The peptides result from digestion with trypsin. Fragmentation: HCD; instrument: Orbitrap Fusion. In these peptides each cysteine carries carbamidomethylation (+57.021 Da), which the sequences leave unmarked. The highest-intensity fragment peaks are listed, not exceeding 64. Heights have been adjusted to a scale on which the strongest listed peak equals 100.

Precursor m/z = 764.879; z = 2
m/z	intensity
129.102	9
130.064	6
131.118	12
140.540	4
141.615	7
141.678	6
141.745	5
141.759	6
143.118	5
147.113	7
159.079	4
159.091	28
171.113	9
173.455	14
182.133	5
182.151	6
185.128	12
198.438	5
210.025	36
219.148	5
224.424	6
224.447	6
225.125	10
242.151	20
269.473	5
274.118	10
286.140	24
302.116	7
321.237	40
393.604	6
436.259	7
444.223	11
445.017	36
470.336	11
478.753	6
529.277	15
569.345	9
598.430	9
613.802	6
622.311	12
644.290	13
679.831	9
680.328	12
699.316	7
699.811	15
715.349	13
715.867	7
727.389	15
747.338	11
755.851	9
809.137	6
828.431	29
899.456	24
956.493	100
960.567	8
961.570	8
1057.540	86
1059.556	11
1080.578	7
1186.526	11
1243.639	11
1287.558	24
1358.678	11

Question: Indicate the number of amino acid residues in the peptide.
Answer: It contains 13 residues.

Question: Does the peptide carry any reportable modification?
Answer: Yes, it carries a heavy SILAC label on K12 and a heavy SILAC label on R13.

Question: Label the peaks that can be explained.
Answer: 956.493 [y8]; 1057.540 [y9]; 321.237 [y2]; 828.431 [y6]; 159.091 [imm(W)]; 286.140 [b3]; 899.456 [y7]; 529.277 [y9²⁺]; 727.389 [y5]; 715.349 [y12²⁺]; 680.328 [y11²⁺ isotope]; 185.128 [y1]; 622.311 [y10²⁺]; 1243.639 [y10]; 274.118 [internal DW-CO]; 679.831 [y11²⁺]; 171.113 [b2]; 302.116 [internal DW]; 436.259 [y3]; 478.753 [y8²⁺]; 613.802 [y10-NH3²⁺]; 143.118 [a2]

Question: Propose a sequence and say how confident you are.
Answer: VADWTGATYQDK[Label:13C(6)15N(2)]R[Label:13C(6)15N(4)]
Assignment confidence: firm

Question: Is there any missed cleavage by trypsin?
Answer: The peptide contains none.

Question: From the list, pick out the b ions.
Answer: b2 and b3.

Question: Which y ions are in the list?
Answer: y1, y2, y3, y5, y6, y7, y8, y9, y10, y11 and y12.